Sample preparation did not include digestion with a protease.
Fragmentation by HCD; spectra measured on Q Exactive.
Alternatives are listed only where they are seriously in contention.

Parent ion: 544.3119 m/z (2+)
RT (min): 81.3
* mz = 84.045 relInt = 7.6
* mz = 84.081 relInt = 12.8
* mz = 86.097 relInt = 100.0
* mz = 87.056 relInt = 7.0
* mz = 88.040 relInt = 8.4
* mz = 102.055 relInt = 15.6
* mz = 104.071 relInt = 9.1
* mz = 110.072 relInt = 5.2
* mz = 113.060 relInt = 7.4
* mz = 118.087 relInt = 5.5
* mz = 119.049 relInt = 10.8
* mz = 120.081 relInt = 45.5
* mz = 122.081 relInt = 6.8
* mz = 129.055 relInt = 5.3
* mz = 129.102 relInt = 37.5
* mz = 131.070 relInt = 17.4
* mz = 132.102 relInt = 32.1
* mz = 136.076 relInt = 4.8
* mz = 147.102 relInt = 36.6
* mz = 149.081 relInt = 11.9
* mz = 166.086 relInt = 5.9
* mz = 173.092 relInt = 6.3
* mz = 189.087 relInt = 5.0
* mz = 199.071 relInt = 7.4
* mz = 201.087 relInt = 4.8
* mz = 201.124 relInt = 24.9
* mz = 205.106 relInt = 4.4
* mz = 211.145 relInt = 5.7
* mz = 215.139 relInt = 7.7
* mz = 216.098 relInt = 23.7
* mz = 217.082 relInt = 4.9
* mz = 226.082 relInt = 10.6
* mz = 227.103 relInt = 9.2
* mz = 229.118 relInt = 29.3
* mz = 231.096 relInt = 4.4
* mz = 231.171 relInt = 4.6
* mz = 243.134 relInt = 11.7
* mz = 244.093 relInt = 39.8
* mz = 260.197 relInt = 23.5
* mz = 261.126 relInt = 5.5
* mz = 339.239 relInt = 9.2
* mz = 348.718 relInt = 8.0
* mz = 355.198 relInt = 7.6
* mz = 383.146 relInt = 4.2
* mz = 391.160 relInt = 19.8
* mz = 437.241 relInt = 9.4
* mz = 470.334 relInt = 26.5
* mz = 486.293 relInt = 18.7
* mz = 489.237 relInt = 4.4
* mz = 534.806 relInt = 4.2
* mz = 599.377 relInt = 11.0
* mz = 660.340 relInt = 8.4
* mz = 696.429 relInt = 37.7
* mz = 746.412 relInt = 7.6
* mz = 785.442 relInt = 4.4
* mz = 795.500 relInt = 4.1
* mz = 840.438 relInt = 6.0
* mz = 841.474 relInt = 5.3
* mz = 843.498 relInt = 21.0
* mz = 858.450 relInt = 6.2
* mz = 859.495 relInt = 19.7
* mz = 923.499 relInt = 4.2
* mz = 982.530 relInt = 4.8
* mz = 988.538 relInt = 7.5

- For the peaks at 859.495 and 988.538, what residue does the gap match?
  A gap of 129.043 fits glutamate (E), residue mass 129.043.

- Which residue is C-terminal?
  Leucine or isoleucine, i.e. L/I.

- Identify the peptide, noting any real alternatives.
  VELM[Oxidation]LPEKL
Match confidence: high

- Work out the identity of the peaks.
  {"y1": 132.10, "y2": 260.20, "y4": 486.29, "y5": 599.38, "y6": 746.41, "y7": 859.50, "y8": 988.54, "b2": 229.12, "b4": 489.24, "y7-CH4SO": 795.50, "a2": 201.12, "PEK internal": 355.20, "immonium E-H2O": 84.05, "immonium K-NH3": 84.08, "immonium L/I": 86.10, "immonium E": 102.06}
Likely also present: NEFPEPIKL/2 at m/z 543.80, with b2 244.09, b3 391.16, y4 470.33, y6 696.43, y7 843.50